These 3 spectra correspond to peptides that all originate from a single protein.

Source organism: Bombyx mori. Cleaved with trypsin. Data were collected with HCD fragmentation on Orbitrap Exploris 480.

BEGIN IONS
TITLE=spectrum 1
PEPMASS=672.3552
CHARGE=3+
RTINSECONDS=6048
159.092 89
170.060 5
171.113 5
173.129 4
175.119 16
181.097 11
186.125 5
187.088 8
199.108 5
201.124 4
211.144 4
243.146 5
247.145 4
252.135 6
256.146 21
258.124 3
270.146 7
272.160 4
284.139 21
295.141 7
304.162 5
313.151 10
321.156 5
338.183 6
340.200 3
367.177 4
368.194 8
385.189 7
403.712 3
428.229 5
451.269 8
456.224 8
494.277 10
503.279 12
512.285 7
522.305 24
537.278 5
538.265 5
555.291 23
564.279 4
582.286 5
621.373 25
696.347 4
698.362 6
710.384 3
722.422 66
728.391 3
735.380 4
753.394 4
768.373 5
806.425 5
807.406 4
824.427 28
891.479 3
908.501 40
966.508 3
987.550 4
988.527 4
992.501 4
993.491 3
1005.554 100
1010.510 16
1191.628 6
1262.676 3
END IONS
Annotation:
ion	m/z
y1	175.119
y2	338.183
y3	451.269
y4	522.305
y5	621.373
y6	722.422
y7	908.501
y8	1005.554
y8++	503.279
y9	1191.628
y10	1262.676
b3	243.146
b4	340.200
b6	555.291
b8	753.394
b9	824.427
b10	1010.510
y2-NH3	321.156
y7-NH3	891.479
y8-H2O	987.550
y8-NH3	988.527
y8-H2O++	494.277
b6-H2O	537.278
b6-NH3	538.265
b8-H2O	735.380
b8-H2O++	368.194
b9-H2O	806.425
b9-NH3	807.406
b9-H2O++	403.712
b10-H2O	992.501
b10-NH3	993.491
internal VA	171.113
internal TV-CO	173.129
internal PT-H2O	181.097
internal GK	186.125
internal PT	199.108
internal TV	201.124
internal PTA-H2O	252.135
internal WP-CO	256.146
internal AW	258.124
internal PTA	270.146
internal TVA	272.160
internal WP	284.139
internal PSQ-H2O	295.141
internal PSQ	313.151
internal PWT-H2O	367.177
internal PWT	385.189
internal PTAW	456.224
internal PSQPTA	582.286
immonium W	159.092
Sequence: GGKPSQPTAWPWTVAIYR
Posterior probability: 99%

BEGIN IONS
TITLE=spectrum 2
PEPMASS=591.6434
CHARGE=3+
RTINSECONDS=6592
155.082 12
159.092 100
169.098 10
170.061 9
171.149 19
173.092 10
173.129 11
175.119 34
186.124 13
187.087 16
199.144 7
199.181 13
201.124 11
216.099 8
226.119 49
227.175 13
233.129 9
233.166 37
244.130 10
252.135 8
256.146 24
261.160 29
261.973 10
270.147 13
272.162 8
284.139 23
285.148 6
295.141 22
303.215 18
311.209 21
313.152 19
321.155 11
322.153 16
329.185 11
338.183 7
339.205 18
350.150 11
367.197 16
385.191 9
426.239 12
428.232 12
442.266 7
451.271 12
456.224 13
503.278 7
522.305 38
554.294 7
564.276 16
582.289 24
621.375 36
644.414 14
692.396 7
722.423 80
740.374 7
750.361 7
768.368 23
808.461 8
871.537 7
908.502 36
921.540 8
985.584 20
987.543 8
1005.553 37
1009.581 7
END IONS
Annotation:
ion	m/z
y1	175.119
y2	338.183
y3	451.271
y4	522.305
y5	621.375
y6	722.423
y7	908.502
y8	1005.553
y8++	503.278
b3	313.152
b6	582.289
b7	768.368
y2-NH3	321.155
y8-H2O	987.543
b3-H2O	295.141
b6-H2O	564.276
b7-H2O	750.361
a6	554.294
a7	740.374
internal TA-H2O	155.082
internal TA	173.092
internal TV-CO	173.129
internal TV	201.124
internal SQ	216.099
internal QP	226.119
internal PTA-H2O	252.135
internal WP-CO	256.146
internal PTA	270.147
internal TVA	272.162
internal WP	284.139
internal PWT	385.191
internal PTAW	456.224
immonium W	159.092
Sequence: PSQPTAWPWTVAIYR
Posterior probability: 98%

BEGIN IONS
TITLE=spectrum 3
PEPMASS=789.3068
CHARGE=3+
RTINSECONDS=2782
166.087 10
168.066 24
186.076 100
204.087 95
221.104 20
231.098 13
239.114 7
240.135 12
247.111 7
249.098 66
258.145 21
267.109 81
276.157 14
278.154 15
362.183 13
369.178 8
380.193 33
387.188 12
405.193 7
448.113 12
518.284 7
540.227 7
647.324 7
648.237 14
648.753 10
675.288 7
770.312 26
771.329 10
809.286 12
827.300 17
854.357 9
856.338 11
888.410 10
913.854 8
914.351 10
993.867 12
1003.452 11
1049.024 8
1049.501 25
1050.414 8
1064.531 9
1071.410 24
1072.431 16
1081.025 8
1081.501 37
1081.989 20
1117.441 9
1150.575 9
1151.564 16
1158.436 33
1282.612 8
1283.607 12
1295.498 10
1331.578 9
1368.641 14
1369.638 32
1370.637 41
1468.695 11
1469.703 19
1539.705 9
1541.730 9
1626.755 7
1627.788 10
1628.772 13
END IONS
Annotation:
ion	m/z
y2	278.154
y8	854.357
y11	1158.436
y14++	770.312
y16++	856.338
y17++	913.854
y18++	993.867
y19++	1050.414
b2	267.109
b3	380.193
b4	540.227
b7	827.300
b9	1071.410
b11	1295.498
b2-H2O	249.098
b3-H2O	362.183
b7-H2O	809.286
a2	239.114
internal C[Carbamidomethyl]N[Deamidated]GD	448.113
y17++ isotope	914.351
Sequence: EHIC[Carbamidomethyl]N[Deamidated]GDPFHSGC[Carbamidomethyl]GC[Carbamidomethyl]SSGQMK
Posterior probability: 98%

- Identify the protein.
  Serine protease nudel (692672, A0A8R2C6P3).